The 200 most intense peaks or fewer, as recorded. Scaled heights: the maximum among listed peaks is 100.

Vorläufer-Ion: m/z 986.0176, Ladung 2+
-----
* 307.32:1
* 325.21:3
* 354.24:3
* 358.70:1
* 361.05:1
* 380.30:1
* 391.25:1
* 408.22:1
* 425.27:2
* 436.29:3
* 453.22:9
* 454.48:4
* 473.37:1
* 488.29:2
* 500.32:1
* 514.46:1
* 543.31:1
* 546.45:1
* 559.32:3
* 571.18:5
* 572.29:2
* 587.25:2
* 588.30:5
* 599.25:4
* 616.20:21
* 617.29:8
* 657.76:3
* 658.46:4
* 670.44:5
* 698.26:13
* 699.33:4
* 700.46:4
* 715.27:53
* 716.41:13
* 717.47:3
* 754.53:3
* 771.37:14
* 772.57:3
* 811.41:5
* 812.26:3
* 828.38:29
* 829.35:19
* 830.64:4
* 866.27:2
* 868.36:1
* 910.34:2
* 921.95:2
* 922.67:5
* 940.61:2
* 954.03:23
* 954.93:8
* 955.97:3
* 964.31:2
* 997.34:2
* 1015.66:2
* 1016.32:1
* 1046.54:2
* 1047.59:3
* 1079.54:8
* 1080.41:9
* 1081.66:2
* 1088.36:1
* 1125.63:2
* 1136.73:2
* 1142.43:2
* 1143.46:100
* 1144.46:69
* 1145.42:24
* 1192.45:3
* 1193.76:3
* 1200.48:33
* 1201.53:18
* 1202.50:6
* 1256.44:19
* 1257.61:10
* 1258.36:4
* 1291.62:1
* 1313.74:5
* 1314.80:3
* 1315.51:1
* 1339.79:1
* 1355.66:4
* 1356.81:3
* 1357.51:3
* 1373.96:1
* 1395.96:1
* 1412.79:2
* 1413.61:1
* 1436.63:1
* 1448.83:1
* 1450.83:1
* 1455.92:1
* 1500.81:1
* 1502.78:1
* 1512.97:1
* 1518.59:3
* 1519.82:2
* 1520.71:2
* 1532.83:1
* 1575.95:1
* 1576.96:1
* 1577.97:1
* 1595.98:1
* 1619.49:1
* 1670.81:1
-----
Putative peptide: [Carbamidomethyl]-APQVYVLPPPAEEM[Oxidation]TKK - low
Neutral mass: 1970.021 Da
Interpreted peaks:
m/z 1143.46: y10
m/z 1144.46: y10 isotope
m/z 715.27: b6
m/z 828.38: b7
m/z 616.20: b5
m/z 829.35: b7 isotope
m/z 1256.44: y11
m/z 716.41: b6 isotope
m/z 698.26: b6-NH3
m/z 1257.61: y11 isotope
m/z 453.22: b4
m/z 617.29: b5 isotope
m/z 811.41: b7-NH3
m/z 588.30: a5
m/z 699.33: b6-NH3 isotope
m/z 599.25: b5-NH3
m/z 1355.66: y12
m/z 1356.81: y12 isotope
m/z 812.26: b7-NH3 isotope
m/z 1046.54: y9
m/z 921.95: y16++

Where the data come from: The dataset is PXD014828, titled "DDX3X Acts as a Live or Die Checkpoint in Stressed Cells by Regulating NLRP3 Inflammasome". The sample originates from Mus musculus. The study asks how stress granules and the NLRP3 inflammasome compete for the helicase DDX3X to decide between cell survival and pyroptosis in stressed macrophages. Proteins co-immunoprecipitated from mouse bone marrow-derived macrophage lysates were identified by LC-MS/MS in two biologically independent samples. Experimental condition: material: bone marrow-derived macrophages; extract: antibody immunoprecipitate, in-gel trypsin/LysC digest. Proteins were subjected to digestion with trypsin. The mass spectrometer used for acquisition was Q Exactive. The fragment scans are low resolution (about ±0.5 m/z).